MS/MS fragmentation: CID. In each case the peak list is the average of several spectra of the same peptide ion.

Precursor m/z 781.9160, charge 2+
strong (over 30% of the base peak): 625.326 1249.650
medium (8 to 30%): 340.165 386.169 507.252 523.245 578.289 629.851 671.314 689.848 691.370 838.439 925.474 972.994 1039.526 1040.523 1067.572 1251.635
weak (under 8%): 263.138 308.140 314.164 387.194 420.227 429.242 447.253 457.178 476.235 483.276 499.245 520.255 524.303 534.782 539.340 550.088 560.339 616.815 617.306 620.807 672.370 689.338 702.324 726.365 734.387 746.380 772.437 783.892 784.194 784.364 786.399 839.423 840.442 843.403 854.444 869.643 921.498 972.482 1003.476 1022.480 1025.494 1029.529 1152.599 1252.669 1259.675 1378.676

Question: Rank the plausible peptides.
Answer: AIEPLNSFLASLC[Carbamidomethyl]K
Assignment confidence: very strong, 99%
Other candidates: none

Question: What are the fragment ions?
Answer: 314.16: b3, 420.23: y3, 507.25: y4, 520.26: y9^2, 524.30: b5, 578.29: y5, 616.82: y11-NH3^2, 617.31: y11-NH3^2 iso1, 625.33: y11^2, 672.37: internal PLNSFL, 689.85: y12^2, 691.37: y6, 746.38: y13^2, 838.44: y7, 854.44: b8-H2O, 925.47: y8, 1022.48: y9-NH3, 1039.53: y9, 1040.52: y9 iso1, 1152.60: y10, 1249.65: y11, 1378.68: y12